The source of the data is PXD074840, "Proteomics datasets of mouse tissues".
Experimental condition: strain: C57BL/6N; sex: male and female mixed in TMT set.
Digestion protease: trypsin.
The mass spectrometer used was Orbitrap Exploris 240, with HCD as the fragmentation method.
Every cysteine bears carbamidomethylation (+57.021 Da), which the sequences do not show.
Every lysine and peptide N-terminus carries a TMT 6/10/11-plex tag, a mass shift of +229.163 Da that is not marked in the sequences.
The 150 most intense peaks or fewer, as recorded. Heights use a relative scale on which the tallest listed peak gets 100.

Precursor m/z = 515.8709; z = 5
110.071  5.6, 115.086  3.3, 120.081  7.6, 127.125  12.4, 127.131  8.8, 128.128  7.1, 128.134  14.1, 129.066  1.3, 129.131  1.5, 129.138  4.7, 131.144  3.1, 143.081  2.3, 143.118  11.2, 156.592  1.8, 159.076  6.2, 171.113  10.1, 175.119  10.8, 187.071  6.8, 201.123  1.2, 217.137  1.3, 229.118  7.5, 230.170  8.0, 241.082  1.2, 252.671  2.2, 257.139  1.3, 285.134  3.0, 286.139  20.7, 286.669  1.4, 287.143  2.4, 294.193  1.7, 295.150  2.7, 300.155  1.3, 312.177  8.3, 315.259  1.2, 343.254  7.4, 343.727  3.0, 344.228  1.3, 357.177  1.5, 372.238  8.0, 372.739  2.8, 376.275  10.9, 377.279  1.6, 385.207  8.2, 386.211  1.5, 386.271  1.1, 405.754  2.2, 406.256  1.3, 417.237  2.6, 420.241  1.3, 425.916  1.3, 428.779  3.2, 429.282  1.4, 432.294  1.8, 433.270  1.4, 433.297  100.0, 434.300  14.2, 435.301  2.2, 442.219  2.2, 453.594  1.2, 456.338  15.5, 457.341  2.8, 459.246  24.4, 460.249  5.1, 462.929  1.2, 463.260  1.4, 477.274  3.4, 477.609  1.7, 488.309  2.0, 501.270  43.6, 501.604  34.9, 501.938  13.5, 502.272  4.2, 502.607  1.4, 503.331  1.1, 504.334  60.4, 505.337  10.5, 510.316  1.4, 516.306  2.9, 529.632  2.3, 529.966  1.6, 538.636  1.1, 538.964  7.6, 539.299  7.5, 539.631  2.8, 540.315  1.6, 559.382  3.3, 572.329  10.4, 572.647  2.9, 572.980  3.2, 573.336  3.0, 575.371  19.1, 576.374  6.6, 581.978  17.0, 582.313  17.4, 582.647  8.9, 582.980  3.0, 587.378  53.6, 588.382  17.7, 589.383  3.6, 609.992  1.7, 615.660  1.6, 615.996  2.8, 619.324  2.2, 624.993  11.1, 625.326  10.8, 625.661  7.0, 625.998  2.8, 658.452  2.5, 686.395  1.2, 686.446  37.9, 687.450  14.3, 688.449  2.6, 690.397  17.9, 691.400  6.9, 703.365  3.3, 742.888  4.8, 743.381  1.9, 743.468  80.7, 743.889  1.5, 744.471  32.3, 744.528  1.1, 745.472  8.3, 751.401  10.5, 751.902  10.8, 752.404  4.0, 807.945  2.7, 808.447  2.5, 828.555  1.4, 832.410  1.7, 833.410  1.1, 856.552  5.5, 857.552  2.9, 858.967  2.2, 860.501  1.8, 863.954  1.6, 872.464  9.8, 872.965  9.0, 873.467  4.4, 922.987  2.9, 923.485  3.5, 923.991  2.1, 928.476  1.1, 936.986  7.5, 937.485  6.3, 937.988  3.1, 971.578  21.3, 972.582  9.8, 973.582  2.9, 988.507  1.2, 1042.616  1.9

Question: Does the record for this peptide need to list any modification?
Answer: Modifications to report: none.

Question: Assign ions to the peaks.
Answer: {"110.071": "H immonium", "120.081": "F immonium", "127.125": "tag reporter", "127.131": "tag reporter", "128.128": "tag reporter", "128.134": "tag reporter", "129.131": "tag reporter", "129.138": "tag reporter", "131.144": "tag reporter", "156.592": "y(2)++", "175.119": "y(1)", "230.170": "cleaved tag", "286.669": "y(4)++", "295.150": "y(2)-NH3", "312.177": "y(2)", "357.177": "internal-QDI", "386.271": "b(1)", "405.754": "b(5)++", "406.256": "b(5)++ iso1", "420.241": "b(8)+++", "442.219": "y(3)-NH3", "459.246": "y(3)", "460.249": "y(3) iso1", "462.929": "b(9)+++", "463.260": "b(9)+++ iso1", "501.270": "b(10)+++", "501.604": "b(10)+++ iso1", "501.938": "b(10)+++ iso2", "502.272": "b(10)+++ iso3", "538.964": "b(11)+++", "539.299": "b(11)+++ iso1", "539.631": "b(11)+++ iso2", "572.329": "y(4)", "573.336": "y(4) iso1", "581.978": "b(12)+++", "582.313": "b(12)+++ iso1", "582.647": "b(12)+++ iso2", "582.980": "b(12)+++ iso3", "624.993": "b(13)+++", "625.326": "b(13)+++ iso1", "625.661": "b(13)+++ iso2", "625.998": "b(13)+++ iso3", "703.365": "y(5)", "742.888": "b(10)-NH3++", "751.401": "b(10)++", "751.902": "b(10)++ iso1", "752.404": "b(10)++ iso2", "807.945": "b(11)++", "808.447": "b(11)++ iso1", "832.410": "y(6)", "833.410": "y(6) iso1", "863.954": "b(12)-NH3++", "872.464": "b(12)++", "872.965": "b(12)++ iso1", "873.467": "b(12)++ iso2", "928.476": "b(13)-NH3++", "936.986": "b(13)++", "937.485": "b(13)++ iso1", "937.988": "b(13)++ iso2"}

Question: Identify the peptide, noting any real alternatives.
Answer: RPVLDREYQDIEEMIFHR
Match confidence: confident, 99%